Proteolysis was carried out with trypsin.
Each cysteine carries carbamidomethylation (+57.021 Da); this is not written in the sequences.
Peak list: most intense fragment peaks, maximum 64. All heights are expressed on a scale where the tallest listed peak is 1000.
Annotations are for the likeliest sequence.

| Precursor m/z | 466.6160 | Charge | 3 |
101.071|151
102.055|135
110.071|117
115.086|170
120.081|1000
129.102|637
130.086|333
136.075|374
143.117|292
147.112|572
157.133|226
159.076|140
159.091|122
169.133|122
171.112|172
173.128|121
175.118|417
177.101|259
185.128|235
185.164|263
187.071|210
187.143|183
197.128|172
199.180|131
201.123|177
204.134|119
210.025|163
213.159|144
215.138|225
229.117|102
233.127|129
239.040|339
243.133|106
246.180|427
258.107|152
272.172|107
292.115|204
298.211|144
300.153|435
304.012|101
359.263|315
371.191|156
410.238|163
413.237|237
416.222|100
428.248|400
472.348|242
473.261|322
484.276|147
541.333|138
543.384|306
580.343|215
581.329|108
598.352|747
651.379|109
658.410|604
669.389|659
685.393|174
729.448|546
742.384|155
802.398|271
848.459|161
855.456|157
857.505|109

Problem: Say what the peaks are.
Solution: 102.055: immonium E, 129.102: y1-H2O, 130.086: y1-NH3, 147.112: y1, 246.180: y2, 258.107: internal-AAN[+0.9840], 298.211: internal-ALL, 300.153: internal-GIE, 359.263: y3, 371.191: internal-ELGA, 410.238: b4-H2O, 413.237: internal-GIEL, 428.248: b4, 472.348: y4, 541.333: b5, 543.384: y5, 580.343: b6-H2O, 581.329: b6-NH3, 598.352: b6, 651.379: b7-H2O, 658.410: y6, 669.389: b7, 729.448: y7, 855.456: b9, 857.505: y9

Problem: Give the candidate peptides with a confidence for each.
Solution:
#1 KGIELGAAN[+0.9840]ALLVK - 0.99

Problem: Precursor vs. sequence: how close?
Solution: The error is -2.0 ppm, given a calculated m/z of 466.6169.

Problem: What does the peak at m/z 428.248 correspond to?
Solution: m/z: 428.248 | Ion: b4 | Description: the first 4 residues (KGIE), charge 1+

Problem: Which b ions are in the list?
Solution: b4, b5, b6, b7 and b9.

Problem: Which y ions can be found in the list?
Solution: y1, y2, y3, y4, y5, y6, y7 and y9.